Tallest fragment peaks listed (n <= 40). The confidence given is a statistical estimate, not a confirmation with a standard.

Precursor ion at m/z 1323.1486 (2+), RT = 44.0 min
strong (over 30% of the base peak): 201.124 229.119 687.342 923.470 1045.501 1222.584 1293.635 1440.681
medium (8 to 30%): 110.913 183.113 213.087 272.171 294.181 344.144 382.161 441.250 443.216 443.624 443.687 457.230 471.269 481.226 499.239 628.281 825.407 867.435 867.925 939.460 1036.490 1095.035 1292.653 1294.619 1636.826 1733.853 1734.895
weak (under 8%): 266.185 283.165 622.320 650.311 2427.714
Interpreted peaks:
m/z 272.171: y2+
m/z 471.269: y4+
m/z 687.342: y6+
m/z 923.470: y8+
m/z 1222.584: y11+
m/z 1440.681: y13+
m/z 1733.853: y16+
m/z 867.435: y16++
m/z 939.460: y18++
m/z 1045.501: y20++
m/z 1095.035: y21++
m/z 229.119: b2+
m/z 457.230: b4+
m/z 1036.490: y20-H2O++
m/z 201.124: a2+
m/z 213.087: int PD
m/z 294.181: int PPV
m/z 344.144: int DLD
m/z 441.250: int PPVF
m/z 443.216: int DLDV
Best candidate: LDLDVPDSGPPVFAPSN[+0.9840]HVSEAQPR
Est. probability: 99%
PTMs: deamidation on N17; Precursor error: +2.2 ppm; Share of listed intensity explained: 71%; Bond coverage: 11 of 24; Protein: Pleckstrin homology domain-containing family O member 2 (PLEKHO2, Q8TD55); Position in protein: 173-197; Order taken from the database: L1-D2, L3-D4, P6-D7, S8-G9, P10-V12, F13-A14, P15-N17, H18-V19, S20-E21, A22-Q23, P24-R25

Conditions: Species: Homo sapiens. Proteolytic enzyme: trypsin. Acquired with HCD fragmentation.